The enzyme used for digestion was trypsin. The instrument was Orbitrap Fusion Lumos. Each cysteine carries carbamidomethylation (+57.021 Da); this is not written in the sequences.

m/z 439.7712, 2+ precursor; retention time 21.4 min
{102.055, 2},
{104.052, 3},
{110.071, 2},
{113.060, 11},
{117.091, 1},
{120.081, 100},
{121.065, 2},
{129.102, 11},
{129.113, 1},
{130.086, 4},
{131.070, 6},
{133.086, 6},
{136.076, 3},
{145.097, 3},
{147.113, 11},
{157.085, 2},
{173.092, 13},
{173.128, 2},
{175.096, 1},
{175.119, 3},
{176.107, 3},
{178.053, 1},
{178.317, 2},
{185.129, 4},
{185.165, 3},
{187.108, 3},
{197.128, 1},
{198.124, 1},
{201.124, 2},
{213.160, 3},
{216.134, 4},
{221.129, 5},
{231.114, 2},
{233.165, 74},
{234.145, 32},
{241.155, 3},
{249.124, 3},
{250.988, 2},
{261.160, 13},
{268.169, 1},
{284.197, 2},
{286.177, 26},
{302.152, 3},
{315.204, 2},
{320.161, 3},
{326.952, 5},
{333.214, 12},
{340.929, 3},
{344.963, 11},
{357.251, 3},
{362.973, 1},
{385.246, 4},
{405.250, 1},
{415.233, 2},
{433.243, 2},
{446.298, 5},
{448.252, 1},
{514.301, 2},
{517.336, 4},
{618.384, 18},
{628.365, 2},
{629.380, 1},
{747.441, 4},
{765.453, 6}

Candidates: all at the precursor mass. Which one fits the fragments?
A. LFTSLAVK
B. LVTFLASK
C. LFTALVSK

C
Matched b and y ions by option: 5 for A, 4 for B and 9 for C.

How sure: 99%
Identified fragments: {"F immonium": 120.081, "y1-H2O": 129.102, "y1-NH3": 130.086, "int TA-CO": 145.097, "y1": 147.113, "int TA": 173.092, "int AL": 185.129, "int LV-CO": 185.165, "int VS": 187.108, "int LV": 213.160, "y2-H2O": 216.134, "int FT-CO": 221.129, "int FT-H2O": 231.114, "a2": 233.165, "y2": 234.145, "int FT": 249.124, "b2": 261.160, "int ALV": 284.197, "int TAL": 286.177, "int FTA-H2O": 302.152, "y3-H2O": 315.204, "int FTA": 320.161, "y3": 333.214, "int TALV": 385.246, "a4": 405.250, "b4-H2O": 415.233, "b4": 433.243, "y4": 446.298, "y5": 517.336, "y6": 618.384, "y7-H2O": 747.441, "y7": 765.453}